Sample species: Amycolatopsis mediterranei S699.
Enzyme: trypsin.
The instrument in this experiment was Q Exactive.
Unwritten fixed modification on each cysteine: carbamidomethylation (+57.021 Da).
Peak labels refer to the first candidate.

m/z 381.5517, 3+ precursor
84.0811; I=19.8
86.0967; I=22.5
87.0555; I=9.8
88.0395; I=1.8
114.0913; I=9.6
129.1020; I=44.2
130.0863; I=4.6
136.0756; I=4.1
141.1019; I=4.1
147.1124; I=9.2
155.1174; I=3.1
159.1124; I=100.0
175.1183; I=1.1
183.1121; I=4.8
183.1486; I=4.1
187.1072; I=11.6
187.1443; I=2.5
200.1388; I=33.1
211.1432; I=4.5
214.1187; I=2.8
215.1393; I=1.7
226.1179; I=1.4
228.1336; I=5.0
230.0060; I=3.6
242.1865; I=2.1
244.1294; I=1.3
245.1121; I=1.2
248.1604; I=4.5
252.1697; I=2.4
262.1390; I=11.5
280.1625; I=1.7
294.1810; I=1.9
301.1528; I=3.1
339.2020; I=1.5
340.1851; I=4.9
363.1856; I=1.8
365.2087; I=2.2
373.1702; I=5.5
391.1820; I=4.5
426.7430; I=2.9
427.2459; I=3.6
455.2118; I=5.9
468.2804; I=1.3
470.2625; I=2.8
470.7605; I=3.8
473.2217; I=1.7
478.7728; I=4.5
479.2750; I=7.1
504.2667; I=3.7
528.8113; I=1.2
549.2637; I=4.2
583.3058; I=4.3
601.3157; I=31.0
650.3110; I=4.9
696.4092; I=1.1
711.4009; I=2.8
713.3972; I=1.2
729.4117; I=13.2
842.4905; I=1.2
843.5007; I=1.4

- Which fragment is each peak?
  - y1, 147.1124
- y2, 262.1390
- y3, 391.1820
- y4, 504.2667
- y5, 601.3157
- y6, 729.4117
- y6^2, 365.2087
- y7, 842.4905
- y8^2, 478.7728
- b2, 187.1072
- b3, 301.1528
- y1-H2O, 129.1020
- y1-NH3, 130.0863
- y2-H2O, 244.1294
- y2-NH3, 245.1121
- y3-H2O, 373.1702
- y5-H2O, 583.3058
- y6-H2O, 711.4009
- y8-NH3^2, 470.2625
- a2, 159.1124
- internal-PL-CO, 183.1486
- internal-NI-CO, 200.1388
- internal-PL, 211.1432
- internal-VN, 214.1187
- internal-NI, 228.1336
- internal-IK, 242.1865
- internal-PLE, 340.1851
- internal-PLED, 455.2118
- internal-KPLE, 468.2804
- imm(K-NH3), 84.0811
- imm(L/I), 86.0967
- imm(N), 87.0555
- imm(D), 88.0395

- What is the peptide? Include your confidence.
  SVNIKPLEDK
Probability: 0.99

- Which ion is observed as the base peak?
  Assignment for m/z 159.1124: a2, i.e. the first 2 residues (SV), charge 1+, minus CO.